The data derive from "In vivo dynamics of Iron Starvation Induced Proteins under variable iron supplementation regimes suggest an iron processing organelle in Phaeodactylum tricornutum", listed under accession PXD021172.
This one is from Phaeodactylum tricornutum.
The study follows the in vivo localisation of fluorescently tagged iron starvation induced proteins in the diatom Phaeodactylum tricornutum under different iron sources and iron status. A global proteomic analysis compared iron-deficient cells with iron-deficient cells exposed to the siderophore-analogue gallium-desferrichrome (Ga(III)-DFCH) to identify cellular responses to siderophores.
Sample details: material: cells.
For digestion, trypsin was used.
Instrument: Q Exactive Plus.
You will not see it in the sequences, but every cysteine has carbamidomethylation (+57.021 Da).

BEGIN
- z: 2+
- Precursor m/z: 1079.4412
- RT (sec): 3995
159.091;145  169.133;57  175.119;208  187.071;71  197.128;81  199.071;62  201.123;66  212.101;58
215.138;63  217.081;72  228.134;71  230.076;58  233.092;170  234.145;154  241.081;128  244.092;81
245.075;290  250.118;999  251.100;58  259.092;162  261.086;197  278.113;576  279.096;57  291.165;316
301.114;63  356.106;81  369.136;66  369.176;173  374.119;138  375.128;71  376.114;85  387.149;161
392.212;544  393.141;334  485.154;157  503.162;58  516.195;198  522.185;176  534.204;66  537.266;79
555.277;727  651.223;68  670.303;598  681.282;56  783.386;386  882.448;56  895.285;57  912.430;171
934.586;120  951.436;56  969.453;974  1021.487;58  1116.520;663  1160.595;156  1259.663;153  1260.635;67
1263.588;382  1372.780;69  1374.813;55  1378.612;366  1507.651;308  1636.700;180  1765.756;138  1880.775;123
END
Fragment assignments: 187.071 is int. GE, 217.081 is int. DE-CO, 234.145 is y2, 241.081 is int. EE-H2O, 245.075 is int. DE, 250.118 is a2, 251.100 is int. YD-CO, 259.092 is int. EE, 261.086 is b2-NH3, 278.113 is b2, 279.096 is int. YD, 291.165 is y3, 356.106 is int. DEE-H2O, 374.119 is int. DEE, 375.128 is b3-H2O, 376.114 is b3-NH3, 392.212 is y4, 393.141 is b3, 503.162 is int. DEEE, 522.185 is b4, 537.266 is y5-H2O, 555.277 is y5, 651.223 is b5, 670.303 is y6, 783.386 is y7, 895.285 is b7, 912.430 is y8, 951.436 is y9-H2O, 969.453 is y9, 1116.520 is y10, 1263.588 is y11, 1378.612 is y12, 1507.651 is y13, 1636.700 is y14, 1765.756 is y15, 1880.775 is y16
Candidate peptides:
#1 NYDEEEDFFGEIDYTGSK - 0.99
Chemical formula: C95H128N20O38 | Calculated mass: 2156.8698 Da | Error: -0.9 ppm | Share of listed intensity explained: 78% | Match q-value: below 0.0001 | Precursor neutral mass: 2156.868 Da | Residues the ladder does not order: N1-Y2, S17-K18